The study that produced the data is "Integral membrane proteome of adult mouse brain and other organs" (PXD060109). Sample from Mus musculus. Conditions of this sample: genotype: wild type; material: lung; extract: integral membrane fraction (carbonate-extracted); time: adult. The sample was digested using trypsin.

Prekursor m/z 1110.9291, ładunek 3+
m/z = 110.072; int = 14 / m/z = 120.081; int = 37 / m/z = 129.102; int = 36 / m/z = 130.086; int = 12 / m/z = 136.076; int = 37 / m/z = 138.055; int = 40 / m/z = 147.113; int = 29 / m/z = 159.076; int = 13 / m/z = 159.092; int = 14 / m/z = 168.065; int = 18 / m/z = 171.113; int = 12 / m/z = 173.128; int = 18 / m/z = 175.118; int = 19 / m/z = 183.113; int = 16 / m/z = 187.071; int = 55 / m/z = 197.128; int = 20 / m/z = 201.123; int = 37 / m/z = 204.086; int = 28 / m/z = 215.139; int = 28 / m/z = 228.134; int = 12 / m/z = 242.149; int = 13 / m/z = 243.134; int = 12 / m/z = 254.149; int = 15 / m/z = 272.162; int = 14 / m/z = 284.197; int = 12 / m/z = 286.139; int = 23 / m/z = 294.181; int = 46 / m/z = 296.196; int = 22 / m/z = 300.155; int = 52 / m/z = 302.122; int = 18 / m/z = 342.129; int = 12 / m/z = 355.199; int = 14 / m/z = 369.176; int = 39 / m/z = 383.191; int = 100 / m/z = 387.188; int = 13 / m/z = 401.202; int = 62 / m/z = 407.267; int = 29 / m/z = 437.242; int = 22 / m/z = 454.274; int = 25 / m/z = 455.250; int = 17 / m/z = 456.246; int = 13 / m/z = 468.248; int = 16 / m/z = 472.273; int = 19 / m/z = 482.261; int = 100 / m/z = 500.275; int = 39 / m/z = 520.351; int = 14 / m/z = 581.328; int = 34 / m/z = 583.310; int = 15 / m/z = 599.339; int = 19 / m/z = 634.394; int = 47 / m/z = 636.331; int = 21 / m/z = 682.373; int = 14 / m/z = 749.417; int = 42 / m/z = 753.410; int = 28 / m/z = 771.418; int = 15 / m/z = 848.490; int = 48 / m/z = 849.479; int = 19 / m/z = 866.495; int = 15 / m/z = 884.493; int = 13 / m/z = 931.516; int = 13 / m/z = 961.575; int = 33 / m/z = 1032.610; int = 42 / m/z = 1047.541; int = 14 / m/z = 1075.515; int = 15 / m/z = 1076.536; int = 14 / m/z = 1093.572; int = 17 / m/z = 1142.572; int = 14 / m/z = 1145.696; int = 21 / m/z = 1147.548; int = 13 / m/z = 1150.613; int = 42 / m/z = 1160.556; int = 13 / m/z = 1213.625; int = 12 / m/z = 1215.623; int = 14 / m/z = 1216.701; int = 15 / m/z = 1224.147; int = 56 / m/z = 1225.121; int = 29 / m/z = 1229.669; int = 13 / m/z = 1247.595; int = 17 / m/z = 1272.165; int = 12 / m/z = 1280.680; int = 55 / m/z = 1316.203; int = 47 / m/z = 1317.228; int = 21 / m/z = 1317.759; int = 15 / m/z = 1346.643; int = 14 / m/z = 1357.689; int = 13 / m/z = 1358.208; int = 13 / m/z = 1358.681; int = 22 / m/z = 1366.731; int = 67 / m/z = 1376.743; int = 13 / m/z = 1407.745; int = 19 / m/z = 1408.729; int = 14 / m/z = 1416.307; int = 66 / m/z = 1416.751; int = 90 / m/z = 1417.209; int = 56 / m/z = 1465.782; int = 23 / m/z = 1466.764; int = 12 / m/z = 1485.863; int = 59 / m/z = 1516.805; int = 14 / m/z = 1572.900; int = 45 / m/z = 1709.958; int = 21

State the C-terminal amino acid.
K = lysine.

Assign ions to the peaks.
110.07: imm H | 120.08: imm F | 129.10: y1-18 | 130.09: y1-17 | 136.08: imm Y | 147.11: y1 | 159.08: a2 | 173.13: int. TV-28 | 183.11: int. TV-18 | 187.07: b2 | 197.13: int. LT-18 | 201.12: int. TV | 215.14: int. LT | 228.13: int. NL | 243.13: int. EL | 272.16: a3 | 284.20: int. AIV | 294.18: y2 | 300.16: b3 | 383.19: b4-18 | 401.20: b4 | 407.27: y3 | 456.25: int. DNLL | 472.27: a5 | 482.26: b5-18 | 500.28: b5 | 520.35: y4 | 581.33: b6-18 | 599.34: b6 | 634.39: y5 | 682.37: b7-18 | 749.42: y6 | 753.41: b8-18 | 771.42: b8 | 848.49: y7 | 866.50: b9-18 | 884.49: b9 | 961.58: y8 | 1032.61: y9 | 1093.57: y20^2+ | 1145.70: y10 | 1150.61: y21^2+ | 1215.62: y22-17^2+ | 1224.15: y22^2+ | 1272.17: y23-17^2+ | 1280.68: y23^2+ | 1316.20: y24^2+ | 1317.76: y12 | 1358.21: y25-17^2+ | 1366.73: y25^2+ | 1407.75: y26-17^2+ | 1465.78: y27^2+ | 1485.86: y14 | 1572.90: y15 | 1709.96: y16

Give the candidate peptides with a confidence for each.
GELTVVTALFNNQAYHSPATALAIVDNLLFK
Confidence in the match: 99%

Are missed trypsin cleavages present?
No.